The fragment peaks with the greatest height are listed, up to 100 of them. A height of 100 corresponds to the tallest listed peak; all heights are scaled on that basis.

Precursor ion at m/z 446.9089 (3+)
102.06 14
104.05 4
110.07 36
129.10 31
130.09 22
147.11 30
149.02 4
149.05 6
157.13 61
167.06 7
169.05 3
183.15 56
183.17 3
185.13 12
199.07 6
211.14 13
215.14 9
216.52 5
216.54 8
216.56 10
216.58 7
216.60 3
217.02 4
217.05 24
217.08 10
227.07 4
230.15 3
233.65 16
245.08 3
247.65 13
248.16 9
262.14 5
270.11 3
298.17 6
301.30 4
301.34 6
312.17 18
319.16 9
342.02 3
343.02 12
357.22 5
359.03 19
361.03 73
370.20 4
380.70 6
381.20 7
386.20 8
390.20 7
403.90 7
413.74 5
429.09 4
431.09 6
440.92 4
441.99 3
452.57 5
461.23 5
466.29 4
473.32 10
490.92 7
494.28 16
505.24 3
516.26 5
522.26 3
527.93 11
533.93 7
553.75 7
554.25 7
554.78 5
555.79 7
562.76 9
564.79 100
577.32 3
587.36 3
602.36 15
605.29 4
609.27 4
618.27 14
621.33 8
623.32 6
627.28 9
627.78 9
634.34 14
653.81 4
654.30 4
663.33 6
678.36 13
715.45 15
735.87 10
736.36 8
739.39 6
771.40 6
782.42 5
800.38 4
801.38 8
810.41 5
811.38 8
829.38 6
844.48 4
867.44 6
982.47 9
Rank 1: PLPGRAAASGAAGDK, 0.99
Modified residues: none | Formula: C56H95N19O19 | Theoretical neutral mass: 1337.7052 Da | Intensity explained: 28% | Cleavages seen: 8 of 14 | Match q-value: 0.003 | Protein match: Cytoskeleton-associated protein 5 (Ckap5, A2AGT5) | Location: 516-530 | Precursor neutral mass: 1337.705 Da | Residues whose order the peaks leave open: G4-A8, S9-A11
Labelled peaks: {"y1": 147.11, "y2": 262.14, "y3": 319.16, "y4": 390.20, "y7": 605.29, "y12++": 516.26, "y13++": 564.79, "y14++": 621.33, "b2": 211.14, "y1-H2O": 129.10, "y1-NH3": 130.09, "y10-H2O": 800.38, "y13-H2O++": 555.79, "a2": 183.15}

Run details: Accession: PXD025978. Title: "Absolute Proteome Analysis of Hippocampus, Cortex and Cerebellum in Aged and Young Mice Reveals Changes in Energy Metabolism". Taxonomy: Mus musculus. The sample: strain: C57BL/10J; extract: SDS lysate, MED FASP LysC and trypsin digest. For digestion, trypsin was used. The measurements used Q Exactive HF as the mass spectrometer and HCD for fragmentation.